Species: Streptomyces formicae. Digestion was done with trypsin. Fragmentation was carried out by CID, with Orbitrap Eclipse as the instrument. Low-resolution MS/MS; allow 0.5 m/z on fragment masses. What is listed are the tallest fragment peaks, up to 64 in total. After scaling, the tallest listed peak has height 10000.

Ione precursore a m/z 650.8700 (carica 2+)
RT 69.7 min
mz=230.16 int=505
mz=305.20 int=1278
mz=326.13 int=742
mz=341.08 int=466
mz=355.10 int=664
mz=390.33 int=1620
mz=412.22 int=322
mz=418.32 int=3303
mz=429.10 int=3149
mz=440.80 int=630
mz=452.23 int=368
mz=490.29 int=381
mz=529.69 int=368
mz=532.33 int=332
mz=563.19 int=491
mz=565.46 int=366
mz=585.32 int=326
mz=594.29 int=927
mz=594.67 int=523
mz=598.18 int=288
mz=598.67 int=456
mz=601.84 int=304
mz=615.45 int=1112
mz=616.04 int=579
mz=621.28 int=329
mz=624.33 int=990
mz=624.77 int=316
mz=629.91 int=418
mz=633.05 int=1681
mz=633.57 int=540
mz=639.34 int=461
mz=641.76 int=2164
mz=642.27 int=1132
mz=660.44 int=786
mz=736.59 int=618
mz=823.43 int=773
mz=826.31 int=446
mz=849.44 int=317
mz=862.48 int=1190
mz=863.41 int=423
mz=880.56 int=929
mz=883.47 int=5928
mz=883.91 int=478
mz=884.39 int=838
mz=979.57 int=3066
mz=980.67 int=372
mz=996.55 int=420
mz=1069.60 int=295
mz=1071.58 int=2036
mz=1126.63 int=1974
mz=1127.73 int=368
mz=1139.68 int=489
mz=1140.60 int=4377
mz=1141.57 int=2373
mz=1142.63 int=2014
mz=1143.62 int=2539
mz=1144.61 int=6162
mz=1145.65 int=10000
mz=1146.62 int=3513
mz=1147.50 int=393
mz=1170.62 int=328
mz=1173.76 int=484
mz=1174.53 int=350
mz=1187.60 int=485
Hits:
- [+304.2071]-IGGQYGVFR: 99%
Modified residues: a TMTpro tag on the N-terminus; Elemental formula: C54[13C]7H94N14[15N]2O15; Calculated mass: 1299.7260 Da; Precursor mass error: -0.4 ppm; Intensity explained: 30%; Cleavages seen: 7 of 8; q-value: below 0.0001; Source protein: Peptidase S8/S53 domain-containing protein (KY5_5080, A0A291QEW0)
Fragment ions: {"305.20": "y2-NH3", "390.33": "a1", "418.32": "b1", "532.33": "b3", "624.33": "y5-NH3", "641.76": "prec-H2O++", "660.44": "b4", "823.43": "b5", "862.48": "b6-H2O", "880.56": "b6", "883.47": "y8", "979.57": "b7", "980.67": "b7 M+1", "1126.63": "b8", "1127.73": "b8 M+1"}